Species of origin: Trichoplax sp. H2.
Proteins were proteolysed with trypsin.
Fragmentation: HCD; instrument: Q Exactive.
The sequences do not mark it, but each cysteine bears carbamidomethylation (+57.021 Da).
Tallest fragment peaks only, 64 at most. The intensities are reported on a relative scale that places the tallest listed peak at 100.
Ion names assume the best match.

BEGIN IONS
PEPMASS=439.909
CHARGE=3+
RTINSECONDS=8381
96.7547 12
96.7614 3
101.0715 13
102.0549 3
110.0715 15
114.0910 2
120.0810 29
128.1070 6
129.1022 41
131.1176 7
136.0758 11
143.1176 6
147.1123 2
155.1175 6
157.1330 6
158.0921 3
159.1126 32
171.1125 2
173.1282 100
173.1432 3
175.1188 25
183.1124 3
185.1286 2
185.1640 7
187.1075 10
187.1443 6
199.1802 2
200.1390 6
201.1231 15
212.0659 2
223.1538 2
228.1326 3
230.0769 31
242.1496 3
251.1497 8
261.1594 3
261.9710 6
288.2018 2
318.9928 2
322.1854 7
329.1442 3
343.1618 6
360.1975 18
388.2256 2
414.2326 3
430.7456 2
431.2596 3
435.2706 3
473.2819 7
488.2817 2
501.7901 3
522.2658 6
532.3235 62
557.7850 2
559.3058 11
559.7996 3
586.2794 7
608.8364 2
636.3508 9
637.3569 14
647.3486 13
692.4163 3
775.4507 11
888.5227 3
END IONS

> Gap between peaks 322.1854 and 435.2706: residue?
That is a gap of 113.0852, so it matches leucine or isoleucine (L/I) (residue mass 113.0841).

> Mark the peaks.
- y1, 175.12
- y2, 322.19
- y3, 435.27
- y4, 532.32
- y5, 647.35
- y6, 775.45
- y6^2, 388.23
- y7, 888.52
- y8^2, 501.79
- y9^2, 559.31
- y10^2, 608.84
- b2, 201.12
- y1-NH3, 158.09
- b2-H2O, 183.11
- a2, 173.13
- internal NI-CO, 200.14
- internal NI, 228.13
- internal DN, 230.08
- internal LF, 261.16
- internal VDN, 329.14
- internal DNI, 343.16
- immonium F, 120.08

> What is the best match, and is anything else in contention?
TVDNIKDPLFR
Confidence in the match: 99%

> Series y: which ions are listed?
y1, y2, y3, y4, y5, y6, y7, y8, y9 and y10.

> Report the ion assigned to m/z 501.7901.
m/z 501.7901 is due to y8^2, that is, the last 8 residues (NIKDPLFR), charge 2+.

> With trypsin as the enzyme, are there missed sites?
1, namely after K6.

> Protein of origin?
Dynein heavy chain, cytosolic (TRIADDRAFT_24890, B3RXD8, Trichoplax adhaerens), residues 4403 to 4413.